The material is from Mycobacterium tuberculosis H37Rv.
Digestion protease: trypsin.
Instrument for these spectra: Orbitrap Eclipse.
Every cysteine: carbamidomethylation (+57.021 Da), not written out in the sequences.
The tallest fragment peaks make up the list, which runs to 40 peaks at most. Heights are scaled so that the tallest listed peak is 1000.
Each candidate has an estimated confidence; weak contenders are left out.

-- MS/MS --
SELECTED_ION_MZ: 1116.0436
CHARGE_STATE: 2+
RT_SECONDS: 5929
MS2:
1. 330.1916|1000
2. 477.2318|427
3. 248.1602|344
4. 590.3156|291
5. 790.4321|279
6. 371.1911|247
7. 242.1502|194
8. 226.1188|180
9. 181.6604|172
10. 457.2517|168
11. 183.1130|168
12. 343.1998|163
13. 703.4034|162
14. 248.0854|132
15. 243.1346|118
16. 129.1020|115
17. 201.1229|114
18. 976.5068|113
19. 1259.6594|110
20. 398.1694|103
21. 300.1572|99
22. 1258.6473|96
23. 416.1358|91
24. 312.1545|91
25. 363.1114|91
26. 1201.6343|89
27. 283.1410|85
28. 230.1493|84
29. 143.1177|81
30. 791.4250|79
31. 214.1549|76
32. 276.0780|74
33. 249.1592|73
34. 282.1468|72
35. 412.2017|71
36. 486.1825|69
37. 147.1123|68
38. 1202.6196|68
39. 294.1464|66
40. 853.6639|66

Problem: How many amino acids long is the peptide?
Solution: It contains 22 residues.

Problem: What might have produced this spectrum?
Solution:
1) AGIEVTDTADGPQWSLLGGDTK, confident

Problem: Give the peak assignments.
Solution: y1-18 129.1020 | y1 147.1123 | a3 214.1549 | y2-18 230.1493 | b3 242.1502 | y2 248.1602 | int(GIE-18) 282.1468 | int(GPQ) 283.1410 | int(GIE) 300.1572 | a4 343.1998 | b4 371.1911 | int(DGPQ) 398.1694 | int(PQW) 412.2017 | y5 477.2318 | y6 590.3156 | y7 703.4034 | y8 790.4321 | y9 976.5068 | y11 1201.6343 | y12 1258.6473 | y12 isotope 1259.6594

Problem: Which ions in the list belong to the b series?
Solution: b3 and b4.